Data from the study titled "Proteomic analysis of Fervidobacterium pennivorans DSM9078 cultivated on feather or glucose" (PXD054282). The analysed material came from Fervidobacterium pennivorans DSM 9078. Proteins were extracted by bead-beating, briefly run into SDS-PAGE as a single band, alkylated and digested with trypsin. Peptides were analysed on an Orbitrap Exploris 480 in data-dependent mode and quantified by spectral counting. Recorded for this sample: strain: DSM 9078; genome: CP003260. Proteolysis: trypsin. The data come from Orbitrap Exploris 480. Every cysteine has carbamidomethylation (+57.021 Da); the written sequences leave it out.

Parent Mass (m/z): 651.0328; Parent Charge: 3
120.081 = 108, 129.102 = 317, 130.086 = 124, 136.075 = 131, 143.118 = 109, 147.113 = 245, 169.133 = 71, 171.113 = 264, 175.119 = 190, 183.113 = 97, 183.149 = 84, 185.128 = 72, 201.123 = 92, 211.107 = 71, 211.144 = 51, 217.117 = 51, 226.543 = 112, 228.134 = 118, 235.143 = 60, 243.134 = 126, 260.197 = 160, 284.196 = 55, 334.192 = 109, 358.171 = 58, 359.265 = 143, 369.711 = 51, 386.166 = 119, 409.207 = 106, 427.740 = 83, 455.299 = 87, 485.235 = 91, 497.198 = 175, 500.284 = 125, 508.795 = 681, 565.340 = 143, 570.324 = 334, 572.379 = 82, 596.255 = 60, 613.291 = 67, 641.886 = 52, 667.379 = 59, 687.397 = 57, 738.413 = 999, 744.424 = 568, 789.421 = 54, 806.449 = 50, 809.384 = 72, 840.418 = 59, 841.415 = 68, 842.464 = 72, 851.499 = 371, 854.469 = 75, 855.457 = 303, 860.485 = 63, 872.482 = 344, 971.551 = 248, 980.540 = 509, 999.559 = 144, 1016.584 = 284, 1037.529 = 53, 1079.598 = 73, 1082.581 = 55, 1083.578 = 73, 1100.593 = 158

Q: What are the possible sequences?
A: KQVVDPAIEVQGDNVVIK
How sure: near certain, 99%

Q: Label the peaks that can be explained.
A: 120.08 = b2-H2O++ | 129.10 = y1-H2O | 130.09 = y1-NH3 | 147.11 = y1 | 185.13 = int. AI | 228.13 = int. QV | 243.13 = int. IE | 260.20 = y2 | 334.19 = b6++ | 359.27 = y3 | 369.71 = b7++ | 386.17 = int. GDNV | 427.74 = y8-H2O++ | 455.30 = b4 | 570.32 = b5 | 572.38 = y5 | 667.38 = b6 | 687.40 = y6 | 738.41 = b7 | 744.42 = y7 | 851.50 = b8 | 854.47 = y8-H2O | 855.46 = y8-NH3 | 872.48 = y8 | 971.55 = y9 | 980.54 = b9 | 1079.60 = b10 | 1082.58 = y10-H2O | 1083.58 = y10-H2O isotope | 1100.59 = y10

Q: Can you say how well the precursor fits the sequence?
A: The computed m/z is 651.0335; the error is therefore -1.0 ppm.

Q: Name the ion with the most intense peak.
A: It is b7 at m/z 738.413: the first 7 residues (KQVVDPA), charge 1+.

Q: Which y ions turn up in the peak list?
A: y1, y2, y3, y5, y6, y7, y8, y9 and y10.

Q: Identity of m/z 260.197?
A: mz=260.197; ion=y2; description=the last 2 residues (IK), charge 1+